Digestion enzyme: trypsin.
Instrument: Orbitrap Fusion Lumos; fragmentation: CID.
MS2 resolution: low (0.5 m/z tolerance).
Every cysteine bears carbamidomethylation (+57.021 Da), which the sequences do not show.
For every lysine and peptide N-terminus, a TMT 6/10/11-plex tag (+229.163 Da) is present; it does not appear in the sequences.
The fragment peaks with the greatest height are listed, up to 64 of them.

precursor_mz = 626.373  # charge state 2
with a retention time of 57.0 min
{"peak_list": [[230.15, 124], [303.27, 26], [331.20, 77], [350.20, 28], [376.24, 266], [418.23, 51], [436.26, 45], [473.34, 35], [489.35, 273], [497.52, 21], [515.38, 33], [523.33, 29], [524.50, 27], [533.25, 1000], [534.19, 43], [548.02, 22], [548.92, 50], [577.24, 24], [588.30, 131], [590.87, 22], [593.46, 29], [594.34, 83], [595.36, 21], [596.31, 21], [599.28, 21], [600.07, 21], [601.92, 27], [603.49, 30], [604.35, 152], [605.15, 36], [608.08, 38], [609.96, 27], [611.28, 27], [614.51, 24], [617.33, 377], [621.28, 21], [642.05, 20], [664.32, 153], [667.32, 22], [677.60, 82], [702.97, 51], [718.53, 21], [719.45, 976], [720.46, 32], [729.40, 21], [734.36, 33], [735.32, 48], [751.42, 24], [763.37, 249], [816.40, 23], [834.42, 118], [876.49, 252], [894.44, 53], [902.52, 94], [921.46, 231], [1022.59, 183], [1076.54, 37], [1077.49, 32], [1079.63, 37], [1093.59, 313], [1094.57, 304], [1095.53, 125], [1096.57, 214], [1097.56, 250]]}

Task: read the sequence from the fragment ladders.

Since the precursor at m/z 626.373 has charge 2+, its neutral mass is 1250.731 Da.

y series, C-terminal end first, starting from the mass of water plus a proton (19.018):
y1 376.24: +357.22 = K(+229.16)
y2 489.35: +113.11 = L/I
y3 588.30: +98.95 = V
y4 719.45: +131.15 = M
y5 834.42: +114.97 = D
y6 921.46: +87.04 = S
Taking the last y ion from MH+ leaves 330.28 = T with the terminal +229.16

b ladder as read from the N-terminus, with a proton (1.007) as the base:
b1 331.20: +330.19 = T with the terminal +229.16
b2 418.23: +87.03 = S
b3 533.25: +115.02 = D
b4 664.32: +131.07 = M
b5 763.37: +99.05 = V
b6 876.49: +113.12 = L/I
Remaining mass between the last b ion and MH+ - H2O: 357.24 = K(+229.16)

The peptide matched here is TSDMVLK; its mass is calculated as 1250.731 Da. The masses do not tell L from I, so that choice is not read from the ladders.

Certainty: 99%
What each peak is:
303.27: a1
331.20: b1
376.24: y1
418.23: b2
489.35: y2
515.38: b3-H2O
533.25: b3
534.19: b3 M+1
588.30: y3
617.33: precursor-H2O++
664.32: b4
719.45: y4
720.46: y4 M+1
735.32: a5
763.37: b5
816.40: y5-H2O
834.42: y5
876.49: b6
921.46: y6